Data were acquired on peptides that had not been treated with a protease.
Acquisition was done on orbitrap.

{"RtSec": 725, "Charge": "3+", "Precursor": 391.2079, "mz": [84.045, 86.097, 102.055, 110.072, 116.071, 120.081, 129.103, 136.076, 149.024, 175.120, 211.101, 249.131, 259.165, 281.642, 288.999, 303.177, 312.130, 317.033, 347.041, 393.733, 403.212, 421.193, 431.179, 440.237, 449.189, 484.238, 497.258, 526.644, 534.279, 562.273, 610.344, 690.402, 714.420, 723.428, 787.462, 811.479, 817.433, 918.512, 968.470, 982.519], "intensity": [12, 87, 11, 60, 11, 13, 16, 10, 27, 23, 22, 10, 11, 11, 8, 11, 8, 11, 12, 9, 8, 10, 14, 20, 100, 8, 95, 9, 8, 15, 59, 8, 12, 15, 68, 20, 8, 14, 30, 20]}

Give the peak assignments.
175.12 y1 +R; 303.18 y2 +Q; 440.24 y3 +H; 497.26 y4 +G; 249.13 y4(2+); 610.34 y5 +I; 723.43 y6 +L; 312.13 b3 +HSS; 449.19 b4 +H; 562.27 b5 +L; 281.64 b5(2+); 431.18 b4-18; 421.19 a4; 534.28 a5; 84.05 imm Q-17; 86.10 imm L/I; 110.07 imm H

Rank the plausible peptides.
HSSHLIGHQR [99%]